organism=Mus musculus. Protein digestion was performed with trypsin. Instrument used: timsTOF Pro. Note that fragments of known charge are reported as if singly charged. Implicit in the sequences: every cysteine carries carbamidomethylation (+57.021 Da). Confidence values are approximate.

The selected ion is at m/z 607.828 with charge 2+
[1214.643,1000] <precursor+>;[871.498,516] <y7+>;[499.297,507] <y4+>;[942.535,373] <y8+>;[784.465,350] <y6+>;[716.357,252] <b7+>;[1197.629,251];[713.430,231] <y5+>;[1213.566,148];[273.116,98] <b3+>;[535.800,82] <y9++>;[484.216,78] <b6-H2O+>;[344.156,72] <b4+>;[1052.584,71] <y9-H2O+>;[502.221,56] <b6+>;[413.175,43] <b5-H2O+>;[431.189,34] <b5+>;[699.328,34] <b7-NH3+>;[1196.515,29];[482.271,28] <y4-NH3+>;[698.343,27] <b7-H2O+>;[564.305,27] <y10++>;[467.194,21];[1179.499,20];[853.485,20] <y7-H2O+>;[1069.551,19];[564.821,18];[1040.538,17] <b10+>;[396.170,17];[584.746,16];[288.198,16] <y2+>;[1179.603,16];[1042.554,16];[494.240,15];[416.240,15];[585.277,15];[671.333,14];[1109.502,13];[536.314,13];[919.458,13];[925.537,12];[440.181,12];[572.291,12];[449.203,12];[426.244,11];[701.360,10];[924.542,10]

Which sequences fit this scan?
SGQASAK(hib)PNLR
Estimated confidence: fairly confident
Other candidates: none close

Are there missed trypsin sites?
No missed sites.